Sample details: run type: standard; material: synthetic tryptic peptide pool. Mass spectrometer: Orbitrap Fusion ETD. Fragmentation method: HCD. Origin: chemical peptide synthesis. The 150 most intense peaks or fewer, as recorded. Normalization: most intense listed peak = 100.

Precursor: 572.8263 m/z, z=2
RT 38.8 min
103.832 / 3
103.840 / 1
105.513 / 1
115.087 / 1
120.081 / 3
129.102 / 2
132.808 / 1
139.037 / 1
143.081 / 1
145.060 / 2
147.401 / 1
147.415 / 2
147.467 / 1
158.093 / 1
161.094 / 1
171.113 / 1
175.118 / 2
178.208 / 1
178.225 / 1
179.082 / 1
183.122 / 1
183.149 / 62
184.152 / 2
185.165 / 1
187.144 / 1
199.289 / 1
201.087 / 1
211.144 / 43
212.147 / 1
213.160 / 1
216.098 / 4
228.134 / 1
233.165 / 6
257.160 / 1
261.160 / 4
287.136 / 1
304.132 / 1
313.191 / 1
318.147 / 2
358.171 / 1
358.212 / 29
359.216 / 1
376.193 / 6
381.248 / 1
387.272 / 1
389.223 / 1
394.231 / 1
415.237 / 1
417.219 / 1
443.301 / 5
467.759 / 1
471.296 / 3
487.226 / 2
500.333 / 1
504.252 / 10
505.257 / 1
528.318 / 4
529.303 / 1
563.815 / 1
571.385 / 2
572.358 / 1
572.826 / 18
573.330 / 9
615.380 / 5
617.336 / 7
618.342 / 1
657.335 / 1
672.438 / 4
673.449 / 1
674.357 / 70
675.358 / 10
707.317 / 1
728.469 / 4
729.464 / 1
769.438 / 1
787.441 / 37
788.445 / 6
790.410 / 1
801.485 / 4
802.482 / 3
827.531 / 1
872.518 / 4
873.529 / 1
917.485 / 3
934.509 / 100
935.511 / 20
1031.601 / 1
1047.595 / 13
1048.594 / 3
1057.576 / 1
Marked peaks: 120.081 imm(F); 145.060 GS internal; 158.093 y1-NH3; 171.113 LG internal; 175.118 y1; 183.149 a2; 184.152 a2 isotope; 211.144 b2; 212.147 b2 isotope; 233.165 IF-CO internal; 261.160 IF internal; 358.212 b3; 359.216 b3 isotope; 376.193 y4; 443.301 a4; 467.759 y9++; 471.296 b4; 487.226 y5-NH3; 504.252 y5; 505.257 y5 isotope; 528.318 b5; 572.826 precursor++; 573.330 precursor++ isotope; 617.336 y6; 618.342 y6 isotope; 657.335 y7-NH3; 674.357 y7; 675.358 y7 isotope; 787.441 y8; 788.445 y8 isotope; 917.485 y9-NH3; 934.509 y9; 935.511 y9 isotope; 1047.595 y10; 1048.594 y10 isotope
Proposed peptide: PIFLGIQGGSR [secure, 99%]
Error: -1.7 ppm
Cleavages seen: 8 of 10
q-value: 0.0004